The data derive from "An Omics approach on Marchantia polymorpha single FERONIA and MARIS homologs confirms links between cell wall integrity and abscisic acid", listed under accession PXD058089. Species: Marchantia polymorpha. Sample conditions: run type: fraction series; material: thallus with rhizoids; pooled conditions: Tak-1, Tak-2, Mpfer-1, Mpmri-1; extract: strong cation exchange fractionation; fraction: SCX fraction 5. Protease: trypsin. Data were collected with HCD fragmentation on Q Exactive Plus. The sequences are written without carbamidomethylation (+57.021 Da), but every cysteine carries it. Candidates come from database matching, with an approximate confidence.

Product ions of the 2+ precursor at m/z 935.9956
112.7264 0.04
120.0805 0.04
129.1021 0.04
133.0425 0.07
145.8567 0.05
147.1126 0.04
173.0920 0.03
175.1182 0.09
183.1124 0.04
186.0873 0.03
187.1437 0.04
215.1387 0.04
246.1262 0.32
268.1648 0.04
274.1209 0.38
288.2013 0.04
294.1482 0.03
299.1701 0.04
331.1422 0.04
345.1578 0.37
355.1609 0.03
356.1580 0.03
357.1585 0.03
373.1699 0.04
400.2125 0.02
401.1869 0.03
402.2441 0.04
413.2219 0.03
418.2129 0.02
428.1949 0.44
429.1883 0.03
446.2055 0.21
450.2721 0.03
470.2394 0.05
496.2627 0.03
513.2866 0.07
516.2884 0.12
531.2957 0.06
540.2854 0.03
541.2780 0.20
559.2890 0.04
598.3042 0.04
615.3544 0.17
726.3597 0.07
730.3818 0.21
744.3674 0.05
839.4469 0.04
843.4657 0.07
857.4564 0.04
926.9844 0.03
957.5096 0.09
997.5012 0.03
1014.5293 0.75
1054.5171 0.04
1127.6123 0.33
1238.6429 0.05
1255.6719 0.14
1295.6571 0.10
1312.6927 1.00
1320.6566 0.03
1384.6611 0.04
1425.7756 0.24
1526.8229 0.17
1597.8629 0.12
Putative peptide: CLATIGQIGNIDVNNLR
Certainty: very high, 99%
Molecular formula: C78H135N25O26S
Error: +1.9 ppm
Backbone bonds with an ion: 15 of 16
Protein's organism: Marchantia polymorpha
Precursor neutral mass: 1869.977 Da
Residues whose order the peaks leave open: C1-L2
Fragment annotation: 175.1182 y1, 288.2013 y2, 402.2441 y3, 516.2884 y4, 615.3544 y5, 730.3818 y6, 843.4657 y7, 957.5096 y8, 1014.5293 y9, 1127.6123 y10, 1255.6719 y11, 1312.6927 y12, 1425.7756 y13, 1526.8229 y14, 1597.8629 y15, 274.1209 b2, 345.1578 b3, 446.2055 b4, 559.2890 b5, 744.3674 b7, 857.4564 b8, 997.5012 y9-NH3, 1295.6571 y12-NH3, 428.1949 b4-H2O, 541.2780 b5-H2O, 598.3042 b6-H2O, 726.3597 b7-H2O, 839.4469 b8-H2O, 133.0425 a1, 246.1262 a2, 418.2129 a4, 531.2957 a5, 926.9844 precursor-H2O^2+, 173.0920 AT internal, 186.0873 GQ internal, 187.1437 TI-CO internal, 215.1387 TI internal, 299.1701 IGQ internal